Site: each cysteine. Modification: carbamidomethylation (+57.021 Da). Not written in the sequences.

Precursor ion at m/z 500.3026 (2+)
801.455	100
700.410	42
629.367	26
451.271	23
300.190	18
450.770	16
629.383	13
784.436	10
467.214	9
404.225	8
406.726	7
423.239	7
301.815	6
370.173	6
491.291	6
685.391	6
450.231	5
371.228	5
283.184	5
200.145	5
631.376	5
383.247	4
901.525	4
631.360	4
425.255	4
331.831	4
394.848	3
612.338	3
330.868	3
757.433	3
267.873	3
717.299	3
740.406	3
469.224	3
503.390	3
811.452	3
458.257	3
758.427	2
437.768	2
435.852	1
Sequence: VVTAKPQTR
Reliability: almost certain, 99%
PTMs: none
Precursor error: +3.4 ppm
Backbone bonds with an ion: 5 of 8
Measured neutral mass: 998.591 Da
Stretches of unproven order: K5-P6, Q7-R9
Annotation: 801.455 [y7]; 700.410 [y6]; 629.367 [y5]; 300.190 [b3]; 450.770 [y8^2+]; 784.436 [y7-NH3]; 404.225 [y3]; 491.291 [prec-H2O^2+]; 371.228 [b4]; 612.338 [y5-NH3]

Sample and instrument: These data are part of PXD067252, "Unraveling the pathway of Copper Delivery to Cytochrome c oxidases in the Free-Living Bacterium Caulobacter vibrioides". organism=Caulobacter vibrioides NA1000. The sample: strain: NA1000; material: whole cells. The peptides come from proteins digested with trypsin. Instrument = timsTOF Pro.